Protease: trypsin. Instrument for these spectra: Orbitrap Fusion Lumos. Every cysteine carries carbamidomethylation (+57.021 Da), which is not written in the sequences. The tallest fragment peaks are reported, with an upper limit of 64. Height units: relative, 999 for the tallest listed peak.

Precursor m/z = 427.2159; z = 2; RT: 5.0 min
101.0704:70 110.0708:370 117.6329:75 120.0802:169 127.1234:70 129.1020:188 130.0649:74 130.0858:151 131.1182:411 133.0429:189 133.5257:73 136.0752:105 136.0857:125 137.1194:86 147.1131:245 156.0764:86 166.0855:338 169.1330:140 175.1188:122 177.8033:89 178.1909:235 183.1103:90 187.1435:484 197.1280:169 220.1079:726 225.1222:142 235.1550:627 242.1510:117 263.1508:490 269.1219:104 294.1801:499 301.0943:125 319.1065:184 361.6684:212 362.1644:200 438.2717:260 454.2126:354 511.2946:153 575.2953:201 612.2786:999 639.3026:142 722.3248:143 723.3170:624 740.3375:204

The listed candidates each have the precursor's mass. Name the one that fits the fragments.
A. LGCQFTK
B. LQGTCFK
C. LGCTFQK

Candidate B, LQGTCFK.

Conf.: 0.98
Peaks accounted for: immonium Q (101.07), immonium F (120.08), y1-H2O (129.10), y1-NH3 (130.09), immonium C(cam) (133.04), y1 (147.11), b2-NH3 (225.12), b2 (242.15), y2 (294.18), int. GTC-H2O (301.09), int. GTC (319.11), y6-H2O++ (361.67), y6-NH3++ (362.16), y3 (454.21), y5 (612.28), y6-H2O (722.32), y6-NH3 (723.32), y6 (740.34)